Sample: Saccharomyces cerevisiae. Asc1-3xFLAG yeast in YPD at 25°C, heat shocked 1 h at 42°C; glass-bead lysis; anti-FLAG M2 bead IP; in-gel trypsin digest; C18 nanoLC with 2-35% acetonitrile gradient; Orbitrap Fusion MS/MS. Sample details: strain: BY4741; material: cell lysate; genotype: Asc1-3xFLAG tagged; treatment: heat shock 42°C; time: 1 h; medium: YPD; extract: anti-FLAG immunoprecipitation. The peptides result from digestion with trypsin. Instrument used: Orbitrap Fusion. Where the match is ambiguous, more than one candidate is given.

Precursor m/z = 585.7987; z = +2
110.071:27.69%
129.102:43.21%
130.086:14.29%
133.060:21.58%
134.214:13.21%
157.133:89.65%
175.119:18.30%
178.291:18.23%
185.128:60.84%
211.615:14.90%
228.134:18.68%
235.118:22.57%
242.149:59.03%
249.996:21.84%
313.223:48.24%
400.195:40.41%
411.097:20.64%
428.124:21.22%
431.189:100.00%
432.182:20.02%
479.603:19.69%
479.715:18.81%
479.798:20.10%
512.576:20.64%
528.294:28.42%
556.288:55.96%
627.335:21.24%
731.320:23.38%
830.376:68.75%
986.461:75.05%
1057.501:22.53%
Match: IAGVVYHPSNN (confident, 99%)
Molecular formula: C52H79N15O16; Error: -0.1 ppm; Share of listed intensity explained: 59%; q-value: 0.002; Protein: Small ribosomal subunit protein eS8A (RPS8A, P0CX39); Specificity: one end was not made by the enzyme; Order not fixed by the main ion series: Y6-H7, P8-N10
Explained peaks:
110.071  imm H
133.060  y1
157.133  a2
185.128  b2
228.134  internal AGV
235.118  internal HP
242.149  b3
400.195  internal VYH
431.189  y4
731.320  y6
830.376  y7
986.461  y9
1057.501  y10